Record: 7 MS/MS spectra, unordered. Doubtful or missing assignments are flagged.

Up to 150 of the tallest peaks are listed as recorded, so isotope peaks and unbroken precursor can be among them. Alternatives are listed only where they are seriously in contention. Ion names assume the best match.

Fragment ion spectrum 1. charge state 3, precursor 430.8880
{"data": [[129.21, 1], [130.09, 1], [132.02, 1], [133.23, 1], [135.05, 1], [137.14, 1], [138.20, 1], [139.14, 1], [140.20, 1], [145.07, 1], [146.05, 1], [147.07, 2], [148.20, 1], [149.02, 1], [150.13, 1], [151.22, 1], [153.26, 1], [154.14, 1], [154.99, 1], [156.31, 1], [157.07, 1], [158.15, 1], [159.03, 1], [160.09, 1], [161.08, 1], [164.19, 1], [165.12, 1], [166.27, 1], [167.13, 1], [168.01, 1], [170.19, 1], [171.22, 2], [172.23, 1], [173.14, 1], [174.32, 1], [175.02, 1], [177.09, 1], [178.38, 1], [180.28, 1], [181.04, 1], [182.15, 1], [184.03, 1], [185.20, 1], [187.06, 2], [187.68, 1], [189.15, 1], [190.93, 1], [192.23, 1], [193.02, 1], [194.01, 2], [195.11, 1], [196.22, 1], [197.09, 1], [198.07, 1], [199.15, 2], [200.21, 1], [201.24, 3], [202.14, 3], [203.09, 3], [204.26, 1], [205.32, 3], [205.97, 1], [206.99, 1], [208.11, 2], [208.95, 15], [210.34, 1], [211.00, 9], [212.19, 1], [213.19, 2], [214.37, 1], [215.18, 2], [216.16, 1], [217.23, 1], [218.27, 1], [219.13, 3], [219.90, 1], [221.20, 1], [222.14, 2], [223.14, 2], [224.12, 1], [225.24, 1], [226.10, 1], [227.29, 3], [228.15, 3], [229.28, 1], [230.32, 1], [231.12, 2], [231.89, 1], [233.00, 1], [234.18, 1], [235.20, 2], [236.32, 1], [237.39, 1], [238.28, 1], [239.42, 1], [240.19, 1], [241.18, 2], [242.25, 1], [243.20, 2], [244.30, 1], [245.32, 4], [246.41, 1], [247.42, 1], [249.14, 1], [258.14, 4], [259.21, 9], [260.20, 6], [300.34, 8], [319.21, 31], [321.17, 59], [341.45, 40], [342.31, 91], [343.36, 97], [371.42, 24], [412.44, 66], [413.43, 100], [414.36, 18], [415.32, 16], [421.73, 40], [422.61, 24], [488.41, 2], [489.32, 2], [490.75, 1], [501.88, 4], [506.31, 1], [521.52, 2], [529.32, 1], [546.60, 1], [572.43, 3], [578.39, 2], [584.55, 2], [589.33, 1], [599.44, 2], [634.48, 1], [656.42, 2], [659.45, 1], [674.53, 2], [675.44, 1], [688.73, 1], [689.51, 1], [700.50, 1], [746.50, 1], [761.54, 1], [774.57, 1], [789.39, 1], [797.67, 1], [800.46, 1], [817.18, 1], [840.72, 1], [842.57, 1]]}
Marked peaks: nothing assigned
Rank 1: no reliable match

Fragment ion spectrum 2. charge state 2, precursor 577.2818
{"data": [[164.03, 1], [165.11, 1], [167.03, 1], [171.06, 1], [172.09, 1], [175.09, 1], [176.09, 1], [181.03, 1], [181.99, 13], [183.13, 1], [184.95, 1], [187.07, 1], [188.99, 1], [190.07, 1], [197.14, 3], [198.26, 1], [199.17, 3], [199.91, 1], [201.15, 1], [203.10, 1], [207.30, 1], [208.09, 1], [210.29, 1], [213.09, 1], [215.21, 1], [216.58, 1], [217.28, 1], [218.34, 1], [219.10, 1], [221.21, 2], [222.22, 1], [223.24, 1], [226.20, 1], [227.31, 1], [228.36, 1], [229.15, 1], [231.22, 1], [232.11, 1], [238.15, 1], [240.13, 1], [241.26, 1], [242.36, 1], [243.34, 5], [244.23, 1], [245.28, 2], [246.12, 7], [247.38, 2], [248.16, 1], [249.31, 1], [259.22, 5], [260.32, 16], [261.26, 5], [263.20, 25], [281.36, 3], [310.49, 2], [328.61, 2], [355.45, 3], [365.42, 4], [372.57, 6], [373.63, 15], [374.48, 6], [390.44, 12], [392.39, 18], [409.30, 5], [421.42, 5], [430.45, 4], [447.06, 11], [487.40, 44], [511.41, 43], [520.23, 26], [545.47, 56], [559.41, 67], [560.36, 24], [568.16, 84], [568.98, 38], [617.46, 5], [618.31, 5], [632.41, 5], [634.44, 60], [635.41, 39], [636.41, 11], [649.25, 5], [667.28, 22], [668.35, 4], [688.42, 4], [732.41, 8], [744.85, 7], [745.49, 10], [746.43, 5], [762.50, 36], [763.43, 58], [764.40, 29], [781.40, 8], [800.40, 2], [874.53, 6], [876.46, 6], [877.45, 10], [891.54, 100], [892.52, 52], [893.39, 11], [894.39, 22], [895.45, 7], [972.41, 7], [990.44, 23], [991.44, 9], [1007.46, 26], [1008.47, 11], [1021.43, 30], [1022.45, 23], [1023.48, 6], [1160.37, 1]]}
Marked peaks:
260.32 y2 +LK
487.40 y4 +NL
634.44 y5 +F
762.50 y6 +Q
891.54 y7 +E
263.20 b2 +DM[Oxidation]
520.23 b4 +EQ
667.28 b5 +F
781.40 b6 +N
894.39 b7 +L
1007.46 b8 +L
617.46 y5-NH3
745.49 y6-NH3
874.53 y7-NH3
246.12 b2-NH3
649.25 b5-H2O
876.46 b7-H2O
877.45 b7-NH3
990.44 b8-NH3
568.16 precursor-H2O++
668.35 b5 M+1
746.43 y6-NH3 M+1
892.52 y7 M+1
895.45 b7 M+1
991.44 b8-NH3 M+1
1008.47 b8 M+1
Rank 1: DM[Oxidation]EQFNLLK (0.99)
Bond coverage: 7 of 8
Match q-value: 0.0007
Protein's organism: Synechocystis sp.

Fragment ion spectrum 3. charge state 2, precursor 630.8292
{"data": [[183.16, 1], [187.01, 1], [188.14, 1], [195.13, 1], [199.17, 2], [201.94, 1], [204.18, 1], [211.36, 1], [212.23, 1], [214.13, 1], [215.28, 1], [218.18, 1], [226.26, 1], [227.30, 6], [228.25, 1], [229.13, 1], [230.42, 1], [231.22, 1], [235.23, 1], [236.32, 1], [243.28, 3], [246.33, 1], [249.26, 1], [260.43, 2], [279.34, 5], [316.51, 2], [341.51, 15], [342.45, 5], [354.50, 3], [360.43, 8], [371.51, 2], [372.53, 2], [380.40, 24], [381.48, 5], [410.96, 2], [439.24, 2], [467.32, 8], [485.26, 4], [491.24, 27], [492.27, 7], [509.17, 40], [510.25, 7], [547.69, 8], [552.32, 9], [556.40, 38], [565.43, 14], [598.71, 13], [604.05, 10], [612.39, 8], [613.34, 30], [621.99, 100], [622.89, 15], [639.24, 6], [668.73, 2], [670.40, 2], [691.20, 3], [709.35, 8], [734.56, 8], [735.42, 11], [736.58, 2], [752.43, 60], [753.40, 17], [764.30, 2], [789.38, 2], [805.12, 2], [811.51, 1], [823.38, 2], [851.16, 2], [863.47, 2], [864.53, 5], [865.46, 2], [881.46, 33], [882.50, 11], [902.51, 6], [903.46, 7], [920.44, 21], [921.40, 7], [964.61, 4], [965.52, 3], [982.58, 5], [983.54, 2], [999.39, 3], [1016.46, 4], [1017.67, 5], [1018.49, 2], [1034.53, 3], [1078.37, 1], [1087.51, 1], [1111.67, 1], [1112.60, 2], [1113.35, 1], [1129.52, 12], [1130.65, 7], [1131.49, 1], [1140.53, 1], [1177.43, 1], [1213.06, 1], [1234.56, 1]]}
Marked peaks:
509.17 y4
709.35 y6 +SI
920.44 y8 +PN
1034.53 y9 +N
227.30 b2 +LI
552.32 b5 +NPN
639.24 b6 +S
752.43 b7 +I
881.46 b8 +E
982.58 b9 +T
1129.52 b10 +M[Oxidation]
491.24 y4-H2O
902.51 y8-H2O
903.46 y8-NH3
1016.46 y9-H2O
734.56 b7-H2O
735.42 b7-NH3
864.53 b8-NH3
964.61 b9-H2O
199.17 a2
621.99 precursor-H2O++
492.27 y4-H2O M+1
510.25 y4 M+1
736.58 b7-NH3 M+1
753.40 b7 M+1
865.46 b8-NH3 M+1
882.50 b8 M+1
921.40 y8 M+1
983.54 b9 M+1
1130.65 b10 M+1
Rank 1: LINPNSIETM[Oxidation]L (0.99)
Bond coverage: 8 of 10
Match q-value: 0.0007
Protein's organism: Synechocystis sp.

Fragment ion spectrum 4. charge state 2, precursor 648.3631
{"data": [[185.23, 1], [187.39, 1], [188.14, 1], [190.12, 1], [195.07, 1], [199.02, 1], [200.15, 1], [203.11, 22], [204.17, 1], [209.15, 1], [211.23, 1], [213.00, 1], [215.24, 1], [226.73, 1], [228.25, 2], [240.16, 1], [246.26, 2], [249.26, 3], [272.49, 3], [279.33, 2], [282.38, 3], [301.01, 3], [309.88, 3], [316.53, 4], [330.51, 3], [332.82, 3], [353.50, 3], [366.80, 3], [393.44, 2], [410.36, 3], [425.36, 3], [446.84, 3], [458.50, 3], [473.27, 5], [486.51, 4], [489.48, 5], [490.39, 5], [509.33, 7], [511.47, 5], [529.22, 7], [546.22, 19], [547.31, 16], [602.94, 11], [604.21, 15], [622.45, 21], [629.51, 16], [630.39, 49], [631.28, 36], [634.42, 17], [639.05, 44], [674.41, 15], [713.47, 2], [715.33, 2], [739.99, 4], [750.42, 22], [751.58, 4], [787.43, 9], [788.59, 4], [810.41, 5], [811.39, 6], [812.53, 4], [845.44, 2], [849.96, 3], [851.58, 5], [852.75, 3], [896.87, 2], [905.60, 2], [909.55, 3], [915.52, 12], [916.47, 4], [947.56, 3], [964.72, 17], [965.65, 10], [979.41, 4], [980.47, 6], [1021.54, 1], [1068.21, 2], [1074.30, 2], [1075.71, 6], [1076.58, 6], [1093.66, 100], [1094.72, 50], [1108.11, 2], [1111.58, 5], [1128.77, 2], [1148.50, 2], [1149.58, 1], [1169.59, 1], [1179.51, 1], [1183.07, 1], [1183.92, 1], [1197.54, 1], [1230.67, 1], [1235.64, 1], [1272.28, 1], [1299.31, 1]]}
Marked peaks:
203.11 y2 +PS
546.22 y5 +TLE
674.41 y6 +Q
787.43 y7 +L
915.52 y8 +Q
1111.58 y10 +PV
509.33 b5
622.45 b6 +L
750.42 b7 +Q
851.58 b8 +T
964.72 b9 +L
1093.66 b10 +E
947.56 b9-NH3
1075.71 b10-H2O
1076.58 b10-NH3
639.05 precursor-H2O++
751.58 b7 M+1
788.59 y7 M+1
852.75 b8 M+1
916.47 y8 M+1
965.65 b9 M+1
1094.72 b10 M+1
Rank 1: AIPVQLQTLEPS (0.99)
Bond coverage: 8 of 11
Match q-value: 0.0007
Protein's organism: Synechocystis sp.

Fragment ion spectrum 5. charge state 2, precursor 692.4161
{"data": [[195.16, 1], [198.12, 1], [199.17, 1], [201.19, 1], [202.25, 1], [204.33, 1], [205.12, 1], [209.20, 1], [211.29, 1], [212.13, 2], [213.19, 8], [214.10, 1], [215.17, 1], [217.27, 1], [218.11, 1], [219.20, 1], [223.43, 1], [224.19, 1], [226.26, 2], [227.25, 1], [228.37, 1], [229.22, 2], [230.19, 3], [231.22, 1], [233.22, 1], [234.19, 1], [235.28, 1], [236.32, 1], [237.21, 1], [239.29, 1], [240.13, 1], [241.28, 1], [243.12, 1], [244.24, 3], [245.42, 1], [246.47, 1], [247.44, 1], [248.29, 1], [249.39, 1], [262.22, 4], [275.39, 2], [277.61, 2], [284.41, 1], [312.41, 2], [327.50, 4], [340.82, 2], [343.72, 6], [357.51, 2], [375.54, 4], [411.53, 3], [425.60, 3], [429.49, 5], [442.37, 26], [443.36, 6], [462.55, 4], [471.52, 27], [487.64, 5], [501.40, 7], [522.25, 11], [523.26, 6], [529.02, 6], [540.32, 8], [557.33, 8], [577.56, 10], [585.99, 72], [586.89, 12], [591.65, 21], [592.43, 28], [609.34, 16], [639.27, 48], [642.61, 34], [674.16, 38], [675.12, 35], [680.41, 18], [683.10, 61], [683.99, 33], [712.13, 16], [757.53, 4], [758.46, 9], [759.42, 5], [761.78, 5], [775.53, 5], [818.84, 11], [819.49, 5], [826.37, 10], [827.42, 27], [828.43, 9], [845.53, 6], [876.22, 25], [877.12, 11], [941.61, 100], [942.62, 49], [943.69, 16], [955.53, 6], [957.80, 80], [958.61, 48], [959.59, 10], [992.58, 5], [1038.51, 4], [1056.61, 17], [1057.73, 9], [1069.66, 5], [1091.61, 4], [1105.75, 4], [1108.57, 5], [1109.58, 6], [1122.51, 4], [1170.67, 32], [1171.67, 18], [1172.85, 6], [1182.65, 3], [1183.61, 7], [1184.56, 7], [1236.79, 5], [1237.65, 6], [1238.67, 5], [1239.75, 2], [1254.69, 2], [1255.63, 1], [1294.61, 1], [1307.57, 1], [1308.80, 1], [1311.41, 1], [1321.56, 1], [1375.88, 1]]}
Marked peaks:
275.39 y2 +KK
501.40 y4 +LL
941.61 y8
471.52 y8++
1056.61 y9 +D
529.02 y9++
1170.67 y10 +N
585.99 y10++
642.61 y11++ +L
213.19 b2 +VL
442.37 b4 +ND
1108.57 b10
1236.79 b11 +K
827.42 y7-NH3
1038.51 y9-H2O
522.25 b5-NH3
1091.61 b10-NH3
683.10 precursor-H2O++
443.36 b4 M+1
828.43 y7-NH3 M+1
942.62 y8 M+1
1057.73 y9 M+1
1171.67 y10 M+1
Rank 1: VLNDPTLELLKK via the M+1 peak (0.99)
Bond coverage: 7 of 11
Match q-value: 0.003
Protein's organism: Synechocystis sp.

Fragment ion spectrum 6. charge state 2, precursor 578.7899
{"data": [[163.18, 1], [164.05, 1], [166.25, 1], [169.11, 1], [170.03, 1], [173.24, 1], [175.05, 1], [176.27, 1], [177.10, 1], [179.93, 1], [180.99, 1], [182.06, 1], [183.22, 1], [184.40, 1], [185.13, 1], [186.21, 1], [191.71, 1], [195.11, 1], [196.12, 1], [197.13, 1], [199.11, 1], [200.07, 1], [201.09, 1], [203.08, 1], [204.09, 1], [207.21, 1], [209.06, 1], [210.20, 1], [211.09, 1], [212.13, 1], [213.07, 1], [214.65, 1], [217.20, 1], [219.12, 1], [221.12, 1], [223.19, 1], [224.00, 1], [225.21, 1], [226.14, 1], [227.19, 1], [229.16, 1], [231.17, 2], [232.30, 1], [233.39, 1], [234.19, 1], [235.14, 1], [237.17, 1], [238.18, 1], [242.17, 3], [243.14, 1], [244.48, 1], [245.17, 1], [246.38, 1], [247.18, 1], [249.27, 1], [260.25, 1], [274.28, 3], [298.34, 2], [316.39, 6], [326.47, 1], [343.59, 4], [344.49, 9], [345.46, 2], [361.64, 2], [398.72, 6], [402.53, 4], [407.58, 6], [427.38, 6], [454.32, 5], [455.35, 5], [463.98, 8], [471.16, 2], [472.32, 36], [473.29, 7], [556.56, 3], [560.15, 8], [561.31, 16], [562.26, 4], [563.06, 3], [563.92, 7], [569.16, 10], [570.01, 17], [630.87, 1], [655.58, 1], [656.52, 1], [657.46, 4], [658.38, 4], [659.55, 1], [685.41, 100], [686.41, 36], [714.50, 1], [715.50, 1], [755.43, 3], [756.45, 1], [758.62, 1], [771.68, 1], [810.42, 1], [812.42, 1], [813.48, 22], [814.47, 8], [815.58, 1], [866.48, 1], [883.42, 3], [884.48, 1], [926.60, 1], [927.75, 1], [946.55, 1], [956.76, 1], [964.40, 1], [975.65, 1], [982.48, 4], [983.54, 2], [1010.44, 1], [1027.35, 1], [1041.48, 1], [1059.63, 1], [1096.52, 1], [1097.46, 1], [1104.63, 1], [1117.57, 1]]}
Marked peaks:
274.28 y2 +VR
402.53 y3 +Q
685.41 y5 +PW
813.48 y6 +Q
463.98 y7++ +I
231.17 b2 +N[Deamidated]D
344.49 b3 +I
472.32 b4 +Q
569.16 b5 +P
755.43 b6 +W
883.42 b7 +Q
982.48 b8 +V
454.32 b4-H2O
570.01 precursor-H2O++
473.29 b4 M+1
686.41 y5 M+1
756.45 b6 M+1
814.47 y6 M+1
884.48 b7 M+1
983.54 b8 M+1
Rank 1: N[Deamidated]DIQPWQVR (0.98)
Bond coverage: 7 of 8
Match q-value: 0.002
Protein's organism: Synechocystis sp.

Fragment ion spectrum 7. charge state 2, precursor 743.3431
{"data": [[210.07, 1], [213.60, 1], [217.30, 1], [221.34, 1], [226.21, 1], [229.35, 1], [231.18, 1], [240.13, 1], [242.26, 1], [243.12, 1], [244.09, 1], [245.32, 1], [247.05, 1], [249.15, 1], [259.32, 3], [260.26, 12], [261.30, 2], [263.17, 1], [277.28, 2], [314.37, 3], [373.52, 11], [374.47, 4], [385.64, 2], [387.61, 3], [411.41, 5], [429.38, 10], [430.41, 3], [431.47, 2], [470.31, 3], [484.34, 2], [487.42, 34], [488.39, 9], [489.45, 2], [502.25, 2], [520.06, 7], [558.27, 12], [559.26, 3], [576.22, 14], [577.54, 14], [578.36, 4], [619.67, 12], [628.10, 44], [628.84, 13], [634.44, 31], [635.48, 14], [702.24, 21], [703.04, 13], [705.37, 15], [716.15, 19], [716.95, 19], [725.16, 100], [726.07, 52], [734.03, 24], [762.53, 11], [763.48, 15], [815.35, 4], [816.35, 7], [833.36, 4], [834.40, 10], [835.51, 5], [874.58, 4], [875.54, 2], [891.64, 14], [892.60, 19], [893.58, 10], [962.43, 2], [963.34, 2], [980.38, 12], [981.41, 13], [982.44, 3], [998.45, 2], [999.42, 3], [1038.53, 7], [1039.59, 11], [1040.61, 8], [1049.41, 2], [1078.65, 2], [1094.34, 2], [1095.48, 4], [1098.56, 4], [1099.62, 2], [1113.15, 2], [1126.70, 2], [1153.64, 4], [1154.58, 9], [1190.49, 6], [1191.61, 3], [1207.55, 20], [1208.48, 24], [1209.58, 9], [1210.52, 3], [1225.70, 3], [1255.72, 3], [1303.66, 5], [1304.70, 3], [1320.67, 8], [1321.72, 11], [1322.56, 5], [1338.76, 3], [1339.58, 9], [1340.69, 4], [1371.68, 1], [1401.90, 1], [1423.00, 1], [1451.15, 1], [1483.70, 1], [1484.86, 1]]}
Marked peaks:
260.26 y2 +LK
373.52 y3 +L
763.48 y6 +QFN[Deamidated]
892.60 y7 +E
1039.59 y8 +M[Oxidation]
1154.58 y9 +D
1255.72 y10 +T
628.10 y10++
998.45 b8
1339.58 b11 +N[Deamidated]LL
470.31 y4-H2O
874.58 y7-H2O
1338.76 y11-H2O
314.37 b3-H2O
429.38 b4-H2O
576.22 b5-H2O
705.37 b6-H2O
833.36 b7-H2O
834.40 b7-NH3
980.38 b8-H2O
981.41 b8-NH3
1095.48 b9-H2O
1208.48 b10-H2O
1321.72 b11-H2O
430.41 b4-H2O M+1
835.51 b7-NH3 M+1
893.58 y7 M+1
982.44 b8-NH3 M+1
1040.61 y8 M+1
1340.69 b11 M+1
Rank 1: ETTDM[Oxidation]EQFN[Deamidated]LLK (0.65) or ETTDM[Oxidation]EQ[Deamidated]FNLLK (0.30)
Protein's organism: Synechocystis sp.

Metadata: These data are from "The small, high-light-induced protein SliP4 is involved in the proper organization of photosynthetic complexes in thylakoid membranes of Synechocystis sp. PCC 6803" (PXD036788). The sample was sourced from Synechocystis sp. PCC 6803. Proteins were proteolysed with trypsin. Analysis was carried out on LTQ Orbitrap Velos. The fragment scans are low resolution (about ±0.5 m/z).